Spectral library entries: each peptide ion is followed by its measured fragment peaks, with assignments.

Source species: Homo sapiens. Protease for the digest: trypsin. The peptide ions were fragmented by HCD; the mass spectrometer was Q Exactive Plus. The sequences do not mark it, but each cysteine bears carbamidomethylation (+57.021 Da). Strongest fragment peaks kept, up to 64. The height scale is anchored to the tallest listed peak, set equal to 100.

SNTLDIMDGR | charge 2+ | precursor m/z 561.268
101.07	16	?
102.06	36	?
110.07	41	?
115.05	10	?
120.08	19	?
129.07	25	?
129.10	76	?
130.06	7	?
130.09	15	?
141.07	6	?
147.11	25	?
157.06	15	?
158.09	9	y1-NH3
159.08	11	?
169.13	7	?
175.12	35	y1
183.11	7	?
185.06	15	b2-NH3
186.12	19	?
187.07	12	?
187.14	18	internal TL-CO
197.13	7	internal TL-H2O
201.09	6	?
201.12	31	internal LD-CO
202.08	54	b2
215.14	12	internal TL
229.12	12	internal LD
232.14	82	y2
240.10	7	?
251.15	7	?
257.12	7	?
258.11	13	?
268.09	6	?
285.12	31	b3-H2O
288.20	25	?
303.13	24	b3
312.16	8	?
324.13	7	?
347.17	13	y3
353.18	8	?
370.21	6	?
371.19	11	?
416.30	6	?
417.25	7	?
462.27	10	?
478.21	33	y4
482.84	13	?
545.30	9	?
546.30	12	?
577.29	11	?
591.29	57	y5
628.34	13	?
629.34	18	?
690.39	7	?
694.33	7	?
706.32	100	y6
805.40	19	?
819.40	45	y7
858.46	8	?
920.45	38	y8
986.49	9	?
987.51	10	?
1099.58	7	?
1100.58	10	?
Confidence in the match: 99%

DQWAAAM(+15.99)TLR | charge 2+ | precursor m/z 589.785
101.07	13	immonium Q
102.06	14	?
104.05	7	immonium M
110.07	19	?
120.08	26	?
129.07	15	?
129.10	58	?
130.07	10	?
130.09	18	?
131.08	12	?
133.06	66	?
136.08	30	?
143.12	11	?
147.11	26	?
157.13	10	?
158.09	7	y1-NH3
159.08	15	?
159.09	61	immonium W
170.06	9	?
173.09	9	?
173.13	8	?
175.12	45	y1
185.13	8	?
197.13	24	?
201.12	14	?
209.06	11	?
215.14	43	?
216.10	12	a2
226.08	18	b2-H2O
226.12	7	?
227.07	30	b2-NH3
230.11	11	?
243.13	14	?
244.09	100	b2
244.16	7	?
288.20	15	y2
308.16	9	?
326.17	15	?
379.20	11	?
385.15	7	?
397.21	14	?
430.17	16	b3
459.73	7	y8-NH3²⁺
472.29	7	y4-CH4SO
474.27	10	?
501.21	8	b4
515.28	23	?
526.34	8	?
536.29	10	y4
543.33	24	y5-CH4SO
571.35	9	?
572.26	7	?
579.28	30	?
586.32	13	?
607.32	23	y5
614.36	56	y6-CH4SO
650.32	16	?
678.36	49	y6
685.40	82	y7-CH4SO
749.40	58	y7
763.40	8	?
871.48	80	y8-CH4SO
918.45	7	y8-NH3
935.48	44	y8
Confidence in the match: 99%

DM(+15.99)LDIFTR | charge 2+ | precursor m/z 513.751
102.06	6	?
110.07	14	?
120.08	28	immonium F
129.10	28	?
130.09	22	?
136.08	7	?
147.11	26	?
153.07	6	?
154.05	4	?
158.09	7	y1-NH3
166.06	18	?
171.08	29	?
173.13	10	?
175.12	30	y1
176.04	5	?
181.06	8	?
182.04	100	?
183.11	5	?
183.15	5	?
199.07	33	b2-CH4SO
200.14	6	?
201.12	17	?
212.10	9	?
215.14	8	?
221.06	6	?
235.11	5	?
240.10	9	?
246.04	26	?
248.16	8	?
249.12	7	internal FT
259.14	8	y2-NH3
260.20	7	?
263.07	66	b2
266.15	7	?
276.17	10	y2
284.16	4	?
297.10	5	?
312.16	6	b3-CH4SO
373.28	4	?
392.14	6	?
406.21	7	y3-NH3
409.17	5	?
421.25	7	?
423.23	27	y3
426.14	8	?
427.18	6	b4-CH4SO
466.26	5	?
472.74	8	?
481.75	11	?
489.20	5	?
536.32	71	y4
595.31	9	?
636.24	6	?
651.34	86	y5
654.25	19	?
666.35	17	?
674.41	4	?
683.35	6	?
739.35	7	?
764.43	95	y6
774.41	5	?
779.42	6	?
784.39	5	?
861.47	5	?
Confidence in the match: 99%

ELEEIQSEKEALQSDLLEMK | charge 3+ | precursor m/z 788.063
101.07	23	immonium Q
102.06	50	a1
120.08	12	?
129.10	73	y1-H2O
130.09	19	y1-NH3
147.11	38	y1
175.12	11	?
197.13	47	?
201.09	12	internal EA
210.12	29	?
215.14	100	a2
218.15	12	?
225.12	39	b2-H2O
228.13	21	?
240.13	12	?
241.08	31	internal EE-H2O
242.15	17	internal IQ
243.13	39	b2
259.09	68	internal EE
268.13	13	?
278.15	36	y2
289.19	17	?
326.17	12	?
329.18	11	internal IQS
339.17	11	?
354.16	40	b3-H2O
357.17	13	?
372.18	25	b3
389.18	15	y3-H2O
407.20	24	y3
418.23	21	?
468.21	11	?
473.23	13	internal QSEK
483.21	36	b4-H2O
486.22	23	?
501.22	15	b4
520.28	17	y4
545.25	10	?
596.29	13	b5-H2O
599.30	13	?
633.36	28	y5
699.41	28	?
734.34	13	?
748.38	14	y6
786.39	13	?
811.41	19	?
835.42	55	y7
865.93	11	y15-H2O²⁺
866.43	28	y15-NH3²⁺
874.94	11	y15²⁺
905.44	22	?
931.49	19	y16²⁺
946.45	18	y8-NH3
963.48	33	y8
976.48	48	?
990.51	15	?
996.00	10	y17²⁺
1060.52	14	y18²⁺
1076.56	17	y9
1089.57	20	?
1147.60	18	y10
1218.61	20	?
1219.59	13	?
1276.62	15	?
Confidence in the match: 99%

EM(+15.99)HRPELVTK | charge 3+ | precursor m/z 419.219
102.06	23	a1
110.07	48	immonium H
112.09	15	immonium R-NH3
120.08	6	?
129.10	100	y1-H2O
130.09	68	y1-NH3
136.08	30	?
141.10	16	?
147.11	50	y1
158.09	7	?
167.08	18	?
169.10	8	?
175.12	39	?
185.09	10	?
195.08	20	?
196.06	11	?
199.11	9	?
212.10	21	?
213.09	13	b2-CH4SO
227.10	13	?
230.15	13	y2-H2O
244.62	9	?
248.16	30	y2
250.12	25	?
272.17	41	?
294.17	8	?
312.18	7	?
327.19	10	y8³⁺
332.13	11	?
340.19	12	internal PEL
343.67	7	?
355.21	6	?
357.67	25	?
375.16	10	?
375.67	6	?
389.67	27	b6-H2O²⁺
391.88	27	?
400.21	14	?
405.70	18	?
414.21	35	?
421.76	15	y7²⁺
432.21	14	?
446.21	31	b7-H2O²⁺
449.75	6	?
455.21	7	b7²⁺
460.31	6	y4
483.24	24	?
488.24	12	?
490.29	19	y8²⁺
514.30	14	?
520.26	6	internal HRPE
565.28	8	?
612.28	19	?
633.34	12	?
686.42	7	?
704.42	6	?
713.33	21	?
714.33	28	?
732.43	9	?
778.33	14	b6-H2O
796.34	6	b6
810.38	32	?
827.41	19	?
891.41	12	b7-H2O
Confidence in the match: 99%